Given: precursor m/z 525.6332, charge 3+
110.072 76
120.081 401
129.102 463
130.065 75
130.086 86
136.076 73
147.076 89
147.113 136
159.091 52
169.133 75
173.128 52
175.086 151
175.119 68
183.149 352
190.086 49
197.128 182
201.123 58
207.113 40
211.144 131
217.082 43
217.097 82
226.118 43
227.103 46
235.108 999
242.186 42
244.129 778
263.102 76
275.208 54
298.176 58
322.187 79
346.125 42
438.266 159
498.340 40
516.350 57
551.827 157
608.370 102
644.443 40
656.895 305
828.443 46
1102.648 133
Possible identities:
- DFPLSEELKQLKK	99%
Modified residues: none; Elemental formula: C72H119N17O22; Monoisotopic mass: 1573.8716 Da; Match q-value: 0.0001; Residues the ladder does not order: D1-F2, S5-L8, Q10-L11
Ions assigned:
110.072 76 none
120.081 401 imm F
129.102 463 y1-H2O
130.065 75 none
130.086 86 y1-NH3
136.076 73 none
147.076 89 none
147.113 136 y1
159.091 52 none
169.133 75 none
173.128 52 internal LS-CO
175.086 151 none
175.119 68 none
183.149 352 internal PL-CO
190.086 49 none
197.128 182 none
201.123 58 internal LS
207.113 40 none
211.144 131 internal PL
217.082 43 internal SE
217.097 82 none
226.118 43 none
227.103 46 none
235.108 999 a2
242.186 42 internal LK
244.129 778 none
263.102 76 b2
275.208 54 y2
298.176 58 internal PLS
322.187 79 none
346.125 42 internal SEE
438.266 159 y11^3
498.340 40 y4-H2O
516.350 57 y4
551.827 157 y9^2
608.370 102 y10^2
644.443 40 y5
656.895 305 y11^2
828.443 46 none
1102.648 133 y9

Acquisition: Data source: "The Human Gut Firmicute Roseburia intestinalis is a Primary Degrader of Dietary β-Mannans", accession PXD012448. The sample analysed here came from Roseburia intestinalis L1-82. Sample conditions: strain: L1-82; genome: PRJNA30005; medium: YCFA with 0.5% glucose; time: mid-exponential phase. For digestion, trypsin was used. MS instrument: Q Exactive | fragmentation: HCD.